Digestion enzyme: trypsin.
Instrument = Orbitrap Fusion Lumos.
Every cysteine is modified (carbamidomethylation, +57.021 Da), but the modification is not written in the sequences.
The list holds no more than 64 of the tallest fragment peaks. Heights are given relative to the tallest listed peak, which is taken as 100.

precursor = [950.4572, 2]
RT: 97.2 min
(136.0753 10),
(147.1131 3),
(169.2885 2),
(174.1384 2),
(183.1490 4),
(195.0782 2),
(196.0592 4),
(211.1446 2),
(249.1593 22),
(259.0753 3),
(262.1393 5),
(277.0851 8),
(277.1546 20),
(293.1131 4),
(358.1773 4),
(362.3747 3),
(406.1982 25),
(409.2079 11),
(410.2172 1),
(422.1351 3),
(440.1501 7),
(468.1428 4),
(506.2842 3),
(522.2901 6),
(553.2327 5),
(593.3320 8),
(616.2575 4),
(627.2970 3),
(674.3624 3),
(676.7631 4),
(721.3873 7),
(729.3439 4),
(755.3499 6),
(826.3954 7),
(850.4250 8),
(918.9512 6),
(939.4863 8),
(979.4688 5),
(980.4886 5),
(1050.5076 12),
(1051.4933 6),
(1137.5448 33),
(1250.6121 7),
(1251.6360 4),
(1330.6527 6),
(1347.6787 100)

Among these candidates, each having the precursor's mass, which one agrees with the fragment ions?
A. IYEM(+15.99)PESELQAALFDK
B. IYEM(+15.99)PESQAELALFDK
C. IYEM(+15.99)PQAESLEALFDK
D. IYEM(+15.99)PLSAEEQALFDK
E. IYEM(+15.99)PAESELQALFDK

Choose D, IYEM(+15.99)PLSAEEQALFDK.

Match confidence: confident
Annotated peaks:
| m/z | ion |
|---|---|
| 1347.6787 | y12 |
| 1137.5448 | y10 |
| 406.1982 | b3 |
| 249.1593 | a2 |
| 277.1546 | b2 |
| 1050.5076 | y9 |
| 409.2079 | y3 |
| 136.0753 | Imm-Y |
| 850.4250 | y7 |
| 277.0851 | int(EM(+15.99)) |
| 593.3320 | y5 |
| 1250.6121 | y11 |
| 440.1501 | int(YEM(+15.99)) |
| 721.3873 | y6 |
| 522.2901 | y4 |
| 1330.6527 | y12-17 |
| 553.2327 | b4 |
| 979.4688 | y8 |
| 262.1393 | y2 |
| 293.1131 | int(YE) |
| 183.1490 | int(PL-28) |
| 358.1773 | int(M(+15.99)PL) |
| 422.1351 | int(YEM(+15.99)-18) |
| 259.0753 | int(EM(+15.99)-18) |
| 627.2970 | int(PLSAEE) |
| 147.1131 | y1 |
| 211.1446 | int(PL) |